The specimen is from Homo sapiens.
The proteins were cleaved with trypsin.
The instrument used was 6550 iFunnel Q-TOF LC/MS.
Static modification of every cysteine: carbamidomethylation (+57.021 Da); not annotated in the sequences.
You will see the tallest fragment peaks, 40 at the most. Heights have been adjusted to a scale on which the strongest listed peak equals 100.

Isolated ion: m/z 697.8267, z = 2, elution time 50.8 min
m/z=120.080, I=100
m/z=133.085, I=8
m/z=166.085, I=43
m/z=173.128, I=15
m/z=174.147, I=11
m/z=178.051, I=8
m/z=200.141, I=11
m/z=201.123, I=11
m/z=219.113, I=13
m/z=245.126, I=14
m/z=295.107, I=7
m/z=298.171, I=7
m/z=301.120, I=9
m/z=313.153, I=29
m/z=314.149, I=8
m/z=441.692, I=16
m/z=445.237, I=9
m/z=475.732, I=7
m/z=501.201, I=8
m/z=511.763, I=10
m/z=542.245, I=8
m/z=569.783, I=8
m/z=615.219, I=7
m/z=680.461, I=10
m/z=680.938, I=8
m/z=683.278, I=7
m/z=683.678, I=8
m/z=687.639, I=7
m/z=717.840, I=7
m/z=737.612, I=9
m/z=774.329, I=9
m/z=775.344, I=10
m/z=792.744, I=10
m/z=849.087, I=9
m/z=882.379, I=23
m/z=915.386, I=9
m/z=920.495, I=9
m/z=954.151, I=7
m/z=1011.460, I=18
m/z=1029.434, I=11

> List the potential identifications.
TVPFCSTFAAFF
Chance of being right: 0.99

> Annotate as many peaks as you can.
Imm-F = 120.080, y1 = 166.085, a2 = 173.128, b2 = 201.123, int(FA) = 219.113, int(PF) = 245.126, b3 = 298.171, y2 = 313.153, b4 = 445.237, b7-H2O = 775.344, b9 = 1011.460